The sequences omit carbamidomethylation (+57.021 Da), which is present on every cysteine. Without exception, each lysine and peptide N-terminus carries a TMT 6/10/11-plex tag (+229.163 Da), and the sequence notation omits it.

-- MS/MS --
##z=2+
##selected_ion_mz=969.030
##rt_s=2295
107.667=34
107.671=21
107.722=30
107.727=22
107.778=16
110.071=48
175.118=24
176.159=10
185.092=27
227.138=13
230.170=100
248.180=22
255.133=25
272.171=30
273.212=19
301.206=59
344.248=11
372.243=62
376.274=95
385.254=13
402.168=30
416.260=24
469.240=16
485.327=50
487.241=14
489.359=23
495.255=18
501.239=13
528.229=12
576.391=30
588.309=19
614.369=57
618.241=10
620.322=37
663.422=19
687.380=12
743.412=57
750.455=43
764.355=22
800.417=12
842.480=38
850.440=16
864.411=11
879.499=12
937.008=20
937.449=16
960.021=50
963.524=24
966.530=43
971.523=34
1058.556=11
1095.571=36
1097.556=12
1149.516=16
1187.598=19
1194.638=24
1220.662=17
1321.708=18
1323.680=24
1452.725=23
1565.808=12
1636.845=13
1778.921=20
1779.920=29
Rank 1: AALEEVESESSSLK
Confidence: 99%
Also possible: -
Formula: C77[13C]8H143N17[15N]2O31
Explained intensity: 56%
Bonds covered: 13 of 13
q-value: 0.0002
Protein: C4-type zinc ribbon domain-containing protein (DQK91_07110, A0A6P1ZM74)
Organism: Oceanidesulfovibrio marinus
Measured neutral mass: 1936.045 Da
Residues the ladder does not order: none
Matched peaks: 376.274 y1, 489.359 y2, 576.391 y3, 663.422 y4, 750.455 y5, 879.499 y6, 966.530 y7, 1095.571 y8, 1194.638 y9, 1323.680 y10, 1452.725 y11, 1565.808 y12, 1636.845 y13, 301.206 b1, 372.243 b2, 485.327 b3, 614.369 b4, 743.412 b5, 842.480 b6, 971.523 b7, 1058.556 b8, 1187.598 b9, 273.212 a1, 344.248 a2, 960.021 precursor-H2O++, 230.170 intact tag

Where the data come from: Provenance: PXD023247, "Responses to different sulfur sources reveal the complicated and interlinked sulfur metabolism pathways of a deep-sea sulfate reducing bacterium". organism=Oceanidesulfovibrio marinus. Conditions of this sample: run type: fraction series; strain: CS1; material: cells. Proteins were subjected to digestion with trypsin. The instrument was Q Exactive Plus, and the fragmentation method was HCD.